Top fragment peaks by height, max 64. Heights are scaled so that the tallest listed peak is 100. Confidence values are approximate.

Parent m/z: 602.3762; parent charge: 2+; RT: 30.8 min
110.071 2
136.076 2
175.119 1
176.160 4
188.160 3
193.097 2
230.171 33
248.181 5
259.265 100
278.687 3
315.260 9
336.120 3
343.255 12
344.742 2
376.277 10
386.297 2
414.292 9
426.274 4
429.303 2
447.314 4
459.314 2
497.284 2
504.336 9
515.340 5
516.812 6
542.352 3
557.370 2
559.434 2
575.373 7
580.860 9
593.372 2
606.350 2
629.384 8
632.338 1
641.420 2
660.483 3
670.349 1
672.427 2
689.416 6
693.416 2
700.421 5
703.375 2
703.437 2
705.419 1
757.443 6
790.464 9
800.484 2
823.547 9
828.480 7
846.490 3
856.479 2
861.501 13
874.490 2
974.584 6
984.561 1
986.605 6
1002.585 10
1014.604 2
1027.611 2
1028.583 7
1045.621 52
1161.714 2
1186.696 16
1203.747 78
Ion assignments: 376.277 y1, 447.314 y2, 504.336 y3, 575.373 y4, 689.416 y5, 790.464 y6, 861.501 y7, 343.255 b1, 414.292 b2, 515.340 b3, 629.384 b4, 700.421 b5, 757.443 b6, 828.480 b7, 429.303 y2-H2O, 315.260 a1, 386.297 a2, 672.427 a5, 800.484 a7, 593.372 prec-H2O(2+), 1203.747 prec, 230.171 intact tag
Suggested sequence: [TMT6plex]-LATNAGAK[TMT6plex] (prob. 99%)
Mods: a TMT 6/10/11-plex tag on the N-terminus and a TMT 6/10/11-plex tag on K8 | Calculated mass: 1202.7389 Da | Precursor mass error: -0.8 ppm | Matched intensity: 45% | Cleavages seen: 7 of 7 | Species: Bacillus subtilis | Neutral mass: 1202.738 Da | Residues the ladder does not order: none

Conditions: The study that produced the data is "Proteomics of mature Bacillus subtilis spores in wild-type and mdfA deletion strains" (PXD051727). Taxonomy: Bacillus subtilis PY79. Protease for the digest: trypsin. Acquisition was done on Orbitrap Fusion.